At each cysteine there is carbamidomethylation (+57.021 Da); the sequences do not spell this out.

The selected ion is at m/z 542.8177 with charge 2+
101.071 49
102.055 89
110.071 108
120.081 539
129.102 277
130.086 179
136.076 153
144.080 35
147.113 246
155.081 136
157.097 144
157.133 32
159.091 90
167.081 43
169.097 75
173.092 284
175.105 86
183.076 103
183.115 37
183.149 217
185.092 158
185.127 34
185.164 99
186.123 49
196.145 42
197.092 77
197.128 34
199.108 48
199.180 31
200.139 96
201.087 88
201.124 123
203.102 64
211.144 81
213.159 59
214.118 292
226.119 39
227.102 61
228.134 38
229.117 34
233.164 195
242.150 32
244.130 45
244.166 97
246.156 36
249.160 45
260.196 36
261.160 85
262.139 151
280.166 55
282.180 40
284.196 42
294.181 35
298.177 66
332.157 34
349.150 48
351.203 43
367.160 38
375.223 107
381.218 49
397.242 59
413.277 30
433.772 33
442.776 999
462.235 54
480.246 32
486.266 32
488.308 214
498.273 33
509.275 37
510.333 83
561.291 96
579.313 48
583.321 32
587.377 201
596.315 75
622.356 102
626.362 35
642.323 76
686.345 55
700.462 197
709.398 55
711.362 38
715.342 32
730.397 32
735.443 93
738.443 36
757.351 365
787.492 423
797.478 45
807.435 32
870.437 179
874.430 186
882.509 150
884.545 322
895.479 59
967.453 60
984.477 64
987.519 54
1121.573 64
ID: EAPSLVLIDK (very high, 99%)
Precursor error: +3.0 ppm
Share of listed intensity explained: 41%
Cleavages seen: 8 of 9
Ions assigned: 102.06 (a1) | 129.10 (y1-18) | 130.09 (y1-17) | 147.11 (y1) | 173.09 (a2) | 183.08 (b2-18) | 201.09 (b2) | 244.13 (y2-18) | 262.14 (y2) | 280.17 (internal PSL-18) | 298.18 (internal PSL) | 367.16 (b4-18) | 375.22 (y3) | 397.24 (internal PSLV) | 413.28 (internal SLVL) | 433.77 (y8-18^2) | 442.78 (y8^2) | 480.25 (b5-18) | 488.31 (y4) | 579.31 (b6-18) | 587.38 (y5) | 700.46 (y6) | 787.49 (y7) | 884.55 (y8)
Apparently also in the isolation window: FLAATPEWLSQHPK [z=3] - 244.17 (y2) | 261.16 (b2) | 596.32 (y5) | 709.40 (y6) | 895.48 (y7) | 1121.57 (y9)

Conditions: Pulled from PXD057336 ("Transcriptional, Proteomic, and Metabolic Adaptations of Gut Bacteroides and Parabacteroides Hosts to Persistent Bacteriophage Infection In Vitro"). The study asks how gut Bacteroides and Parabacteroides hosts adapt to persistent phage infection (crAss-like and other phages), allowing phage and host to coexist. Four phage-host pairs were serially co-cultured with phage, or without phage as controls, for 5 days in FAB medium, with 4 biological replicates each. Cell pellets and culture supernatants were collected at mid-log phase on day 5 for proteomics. Pellets and lyophilized supernatants were lysed in SDS/TEAB, reduced with DTT, alkylated with IAA and trypsin-digested on S-Trap columns. 1D nanoLC-MS/MS ran on a 75 cm C18 column with a 140 min gradient on an Orbitrap Exploris 480, top-15 DDA. Protein digestion was performed with trypsin. Recorded with HCD fragmentation (instrument: Orbitrap Exploris 480).